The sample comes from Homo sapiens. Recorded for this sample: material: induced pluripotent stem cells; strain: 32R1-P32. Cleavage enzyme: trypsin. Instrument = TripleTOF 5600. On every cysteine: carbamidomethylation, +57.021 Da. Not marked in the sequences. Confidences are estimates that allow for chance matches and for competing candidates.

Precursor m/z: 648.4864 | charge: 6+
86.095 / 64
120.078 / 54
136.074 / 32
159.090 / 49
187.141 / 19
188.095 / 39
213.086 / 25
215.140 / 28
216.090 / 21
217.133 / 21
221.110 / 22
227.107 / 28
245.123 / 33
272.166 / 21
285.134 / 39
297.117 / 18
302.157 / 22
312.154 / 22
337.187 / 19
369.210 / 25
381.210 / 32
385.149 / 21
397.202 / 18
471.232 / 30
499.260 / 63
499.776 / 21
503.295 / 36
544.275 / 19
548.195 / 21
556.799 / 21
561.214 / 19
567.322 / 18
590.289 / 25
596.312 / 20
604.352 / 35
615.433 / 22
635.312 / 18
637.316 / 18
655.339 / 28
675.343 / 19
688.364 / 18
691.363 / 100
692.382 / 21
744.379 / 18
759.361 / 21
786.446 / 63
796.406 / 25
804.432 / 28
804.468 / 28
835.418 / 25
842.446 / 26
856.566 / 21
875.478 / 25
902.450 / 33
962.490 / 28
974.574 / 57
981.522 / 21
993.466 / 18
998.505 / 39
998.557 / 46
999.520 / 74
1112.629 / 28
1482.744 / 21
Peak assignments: 503.295 [y4], 604.352 [y5 +T], 691.363 [y6 +S], 804.468 [y7 +I], 875.478 [y8 +A], 974.574 [y9 +V], 285.134 [b2 +FH], 499.260 [b4 +LT], 596.312 [b5 +P], 337.187 [y6-H2O++], 786.446 [y7-H2O], 86.095 [imm(L/I)], 136.074 [imm(Y)]
Potential peptides:
  FHLTPLSYETLEFASGFASEQCPEGIVAISTNTLR (0.90)
PTMs: only the fixed ones
Error: -4.7 ppm
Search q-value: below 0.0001
Protein's organism: Homo sapiens